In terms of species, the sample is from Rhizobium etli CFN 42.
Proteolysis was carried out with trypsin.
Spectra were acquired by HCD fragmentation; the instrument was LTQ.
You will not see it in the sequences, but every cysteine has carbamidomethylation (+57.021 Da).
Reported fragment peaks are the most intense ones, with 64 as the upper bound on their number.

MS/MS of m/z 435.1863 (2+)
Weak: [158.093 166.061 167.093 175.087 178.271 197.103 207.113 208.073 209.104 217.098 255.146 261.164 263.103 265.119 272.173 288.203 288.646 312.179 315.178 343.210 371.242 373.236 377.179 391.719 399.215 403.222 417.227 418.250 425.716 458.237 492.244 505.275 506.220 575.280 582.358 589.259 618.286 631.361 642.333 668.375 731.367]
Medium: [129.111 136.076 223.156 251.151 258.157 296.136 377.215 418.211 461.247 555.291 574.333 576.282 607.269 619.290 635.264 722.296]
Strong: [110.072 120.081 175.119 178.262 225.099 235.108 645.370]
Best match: FSEESDR (95%)
Molecular formula: C35H52N10O16; Monoisotopic mass: 868.3563 Da; Error: +2.0 ppm; Matched intensity: 31%; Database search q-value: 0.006; Neutral mass: 868.358 Da; Order taken from the database: S5-D6
Matched peaks:
120.08 Imm-F
158.09 y1-NH3+
175.12 y1+
207.11 a2+
217.10 b2-H2O+
235.11 b2+
377.18 y3+
506.22 y4+
635.26 y5+
722.30 y6+
Another precursor seems to contribute: SHAIGSAAR (2+), giving b2+ 225.10, b3+ 296.14, y5+ 461.25, y6+ 574.33, y7+ 645.37